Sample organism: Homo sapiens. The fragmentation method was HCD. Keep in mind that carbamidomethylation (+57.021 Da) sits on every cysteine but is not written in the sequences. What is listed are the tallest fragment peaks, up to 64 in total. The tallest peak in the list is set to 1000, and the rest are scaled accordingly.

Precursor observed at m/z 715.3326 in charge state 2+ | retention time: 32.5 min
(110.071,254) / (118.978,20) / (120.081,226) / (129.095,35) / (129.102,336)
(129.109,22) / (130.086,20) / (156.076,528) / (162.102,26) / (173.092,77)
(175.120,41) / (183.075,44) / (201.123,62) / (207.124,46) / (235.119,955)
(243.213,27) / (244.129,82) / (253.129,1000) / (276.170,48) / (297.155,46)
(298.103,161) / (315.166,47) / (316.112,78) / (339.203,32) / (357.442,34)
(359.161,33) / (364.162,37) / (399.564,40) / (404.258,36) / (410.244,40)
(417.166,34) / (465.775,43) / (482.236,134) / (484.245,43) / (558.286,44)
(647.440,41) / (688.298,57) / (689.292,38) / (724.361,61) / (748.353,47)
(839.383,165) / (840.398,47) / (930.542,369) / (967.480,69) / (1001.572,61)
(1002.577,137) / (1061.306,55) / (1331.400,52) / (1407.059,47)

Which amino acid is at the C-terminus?
Histidine (H)

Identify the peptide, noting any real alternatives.
EADFKDLETQPH
Confidence: firm

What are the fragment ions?
156.076 y1 | 253.129 y2 | 482.236 y4 | 724.361 y6 | 839.383 y7 | 967.480 y8 | 484.245 y8++ | 316.112 b3 | 235.119 y2-H2O | 364.162 y3-NH3 | 183.075 b2-H2O | 298.103 b3-H2O | 688.298 b6-H2O | 173.092 a2 | 244.129 internal-KD | 276.170 internal-FK | 110.071 imm H | 120.081 imm F

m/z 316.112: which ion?
Peak at m/z 316.112, assigned b3: the first 3 residues (EAD), charge 1+.

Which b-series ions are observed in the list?
b3.

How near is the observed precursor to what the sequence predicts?
Theory gives m/z 715.3333; the error is then -1.0 ppm.